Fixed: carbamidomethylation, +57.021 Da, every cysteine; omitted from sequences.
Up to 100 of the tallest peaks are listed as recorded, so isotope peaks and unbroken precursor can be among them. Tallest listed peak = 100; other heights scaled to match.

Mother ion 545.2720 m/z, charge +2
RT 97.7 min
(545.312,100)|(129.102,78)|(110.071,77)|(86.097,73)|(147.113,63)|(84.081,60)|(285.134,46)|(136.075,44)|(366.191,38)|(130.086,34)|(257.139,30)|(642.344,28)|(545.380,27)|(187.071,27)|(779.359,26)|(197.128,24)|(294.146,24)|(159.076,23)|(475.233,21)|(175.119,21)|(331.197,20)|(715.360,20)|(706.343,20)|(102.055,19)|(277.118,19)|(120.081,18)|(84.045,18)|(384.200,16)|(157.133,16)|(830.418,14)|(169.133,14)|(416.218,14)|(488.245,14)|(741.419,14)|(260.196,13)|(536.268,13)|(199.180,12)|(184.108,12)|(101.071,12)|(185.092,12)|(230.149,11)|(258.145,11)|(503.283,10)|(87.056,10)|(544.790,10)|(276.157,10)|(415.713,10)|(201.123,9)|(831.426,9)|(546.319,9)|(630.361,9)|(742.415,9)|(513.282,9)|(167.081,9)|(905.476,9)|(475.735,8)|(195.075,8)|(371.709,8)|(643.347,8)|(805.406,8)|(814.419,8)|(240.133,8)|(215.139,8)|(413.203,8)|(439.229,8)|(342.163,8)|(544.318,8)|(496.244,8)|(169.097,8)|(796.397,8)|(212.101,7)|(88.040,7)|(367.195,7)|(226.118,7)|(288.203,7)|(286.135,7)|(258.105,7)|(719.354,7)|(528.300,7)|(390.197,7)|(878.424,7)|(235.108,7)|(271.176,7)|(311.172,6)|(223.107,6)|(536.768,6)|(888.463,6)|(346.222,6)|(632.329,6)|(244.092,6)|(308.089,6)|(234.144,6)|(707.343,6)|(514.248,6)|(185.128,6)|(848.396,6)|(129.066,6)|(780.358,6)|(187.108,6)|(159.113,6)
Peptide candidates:
* HFVPLSDM(+15.99)K: 90%
Modified residues: oxidation on M8
Mass error: -2.8 ppm
Explained intensity: 44%
Cleavages seen: 4 of 8
Species: Danio rerio
Observed mass: 1088.529 Da
Fragment annotation: 147.113 (y1) | 294.146 (y2) | 706.343 (y6) | 805.406 (y7) | 285.134 (b2) | 384.200 (b3) | 796.397 (b7) | 129.102 (y1-H2O) | 130.086 (y1-NH3) | 230.149 (y2-CH4SO) | 277.118 (y2-NH3) | 642.344 (y6-CH4SO) | 366.191 (b3-H2O) | 257.139 (a2) | 536.268 (parent-H2O++) | 413.203 (PLSD internal) | 84.081 (imm(K-NH3)) | 86.097 (imm(L/I)) | 88.040 (imm(D)) | 110.071 (imm(H)) | 120.081 (imm(F)) | 258.145 (a2 isotope) | 286.135 (b2 isotope) | 367.195 (b3-H2O isotope) | 536.768 (parent-H2O++ isotope) | 643.347 (y6-CH4SO isotope) | 707.343 (y6 isotope)
Likely interfering peptide: NPVM(+15.99)ELNEK (2+), giving 212.101 (b2) | 276.157 (y2) | 311.172 (b3) | 390.197 (y3) | 503.283 (y4) | 779.359 (y6) | 878.424 (y7)

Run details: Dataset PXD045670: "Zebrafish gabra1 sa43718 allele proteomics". The sample was sourced from Danio rerio. Sample details: material: whole brain homogenate. The enzyme used for digestion was trypsin. The measurements were made on Q Exactive.